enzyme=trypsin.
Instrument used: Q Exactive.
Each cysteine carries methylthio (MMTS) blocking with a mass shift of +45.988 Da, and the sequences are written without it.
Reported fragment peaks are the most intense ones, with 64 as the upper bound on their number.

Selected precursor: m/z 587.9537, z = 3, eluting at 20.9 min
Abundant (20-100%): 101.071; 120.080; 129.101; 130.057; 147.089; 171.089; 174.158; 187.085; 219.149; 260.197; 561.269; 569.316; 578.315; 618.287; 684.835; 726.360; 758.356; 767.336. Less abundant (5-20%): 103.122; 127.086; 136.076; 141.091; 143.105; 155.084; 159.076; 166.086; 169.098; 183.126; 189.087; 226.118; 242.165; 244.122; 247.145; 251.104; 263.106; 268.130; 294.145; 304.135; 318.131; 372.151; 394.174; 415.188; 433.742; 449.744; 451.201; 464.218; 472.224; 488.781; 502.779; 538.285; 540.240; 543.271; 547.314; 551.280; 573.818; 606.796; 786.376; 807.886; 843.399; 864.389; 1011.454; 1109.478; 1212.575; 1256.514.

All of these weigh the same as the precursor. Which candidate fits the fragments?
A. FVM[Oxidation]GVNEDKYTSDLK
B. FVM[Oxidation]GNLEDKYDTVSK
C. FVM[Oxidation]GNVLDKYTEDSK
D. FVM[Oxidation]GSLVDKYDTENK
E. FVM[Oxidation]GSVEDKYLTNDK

FVM[Oxidation]GVNEDKYTSDLK, listed as A. Count the b and y ions that match: 10 for A, 6 for B, 6 for C, 6 for D and 6 for E.

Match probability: 0.99
Ions assigned: 129.101 -> y1-H2O; 120.080 -> immonium F; 219.149 -> a2; 726.360 -> y6; 758.356 -> y13 2+; 260.197 -> y2; 684.835 -> y12 2+; 1212.575 -> y10; 247.145 -> b2; 394.174 -> b3; 807.886 -> y14 2+; 606.796 -> y10 2+; 304.135 -> int. VM[Oxidation]G; 451.201 -> b4; 136.076 -> immonium Y